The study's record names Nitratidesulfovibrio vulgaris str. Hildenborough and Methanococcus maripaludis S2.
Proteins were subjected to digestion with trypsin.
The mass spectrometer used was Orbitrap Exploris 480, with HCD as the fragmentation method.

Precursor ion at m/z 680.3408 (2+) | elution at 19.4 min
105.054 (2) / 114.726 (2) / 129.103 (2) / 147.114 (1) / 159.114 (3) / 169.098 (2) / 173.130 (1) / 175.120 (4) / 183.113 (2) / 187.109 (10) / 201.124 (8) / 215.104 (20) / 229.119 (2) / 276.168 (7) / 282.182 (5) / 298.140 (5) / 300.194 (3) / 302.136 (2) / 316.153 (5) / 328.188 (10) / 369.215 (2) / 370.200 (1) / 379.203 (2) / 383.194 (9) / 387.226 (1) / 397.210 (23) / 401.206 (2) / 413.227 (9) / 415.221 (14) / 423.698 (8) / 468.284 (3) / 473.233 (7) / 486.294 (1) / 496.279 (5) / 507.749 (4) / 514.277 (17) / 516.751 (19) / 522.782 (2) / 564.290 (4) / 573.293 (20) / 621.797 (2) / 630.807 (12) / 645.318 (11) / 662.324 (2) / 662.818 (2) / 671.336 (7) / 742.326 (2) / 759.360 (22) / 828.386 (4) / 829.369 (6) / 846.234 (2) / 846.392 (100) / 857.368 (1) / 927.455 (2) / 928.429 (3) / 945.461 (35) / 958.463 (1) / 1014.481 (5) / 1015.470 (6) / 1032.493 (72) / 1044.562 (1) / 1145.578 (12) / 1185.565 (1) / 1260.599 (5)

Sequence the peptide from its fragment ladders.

Precursor: m/z 680.3408; charge: 2+; neutral mass: 1358.667 Da.

The y-ion series, read from the C-terminus, with a start of 19.018 (water plus a proton):
y1 175.120: +156.102 = R
y2 276.168: +101.048 = T
y3 413.227: +137.059 = H
y4 514.277: +101.050 = T
y5 645.318: +131.041 = M
y6 759.360: +114.042 = N
y8 945.461: +186.101 = maybe S + V; order not shown
y9 1032.493: +87.032 = S
y10 1145.578: +113.085 = L/I
y11 1260.599: +115.021 = D
Step from the last y ion to MH+: 99.08 = V

Series: b; read from: N-terminus; start: a proton (1.007):
b2 215.104: +214.097 = maybe D + V; order not shown
b3 328.188: +113.084 = L/I
b4 415.221: +87.033 = S
b? 1185.565: +770.344 = a gap, not read here
From the final b ion to the full peptide (MH+, water subtracted): 156.10 = R

So far the sequence reads VDLS[186.101 Da]NMTHTR, with masses in place of the unread parts. Each L may be isoleucine.

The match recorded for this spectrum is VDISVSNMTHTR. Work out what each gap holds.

186.101 = VS (calculated 186.100)
Total: 1358.661 Da calculated, 1358.667 Da from the precursor.

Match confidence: 99%
Identified fragments: 173.130 -> int(IS-CO), 175.120 -> y(1)+, 183.113 -> int(IS-H2O), 187.109 -> a(2)+, 201.124 -> int(IS), 215.104 -> b(2)+, 229.119 -> int(DI), 276.168 -> y(2)+, 298.140 -> int(DIS-H2O), 300.194 -> a(3)+, 316.153 -> int(DIS), 328.188 -> b(3)+, 387.226 -> a(4)+, 397.210 -> b(4)-H2O+, 413.227 -> y(3)+, 415.221 -> b(4)+, 423.698 -> y(7)++, 473.233 -> y(8)++, 496.279 -> b(5)-H2O+, 507.749 -> y(9)-H2O++, 514.277 -> y(4)+, 516.751 -> y(9)++, 564.290 -> y(10)-H2O++, 573.293 -> y(10)++, 621.797 -> y(11)-H2O++, 630.807 -> y(11)++, 645.318 -> y(5)+, 671.336 -> p-H2O++, 742.326 -> y(6)-NH3+, 759.360 -> y(6)+, 927.455 -> y(8)-H2O+, 928.429 -> y(8)-NH3+, 945.461 -> y(8)+, 1014.481 -> y(9)-H2O+, 1015.470 -> y(9)-NH3+, 1032.493 -> y(9)+, 1145.578 -> y(10)+, 1185.565 -> b(11)+, 1260.599 -> y(11)+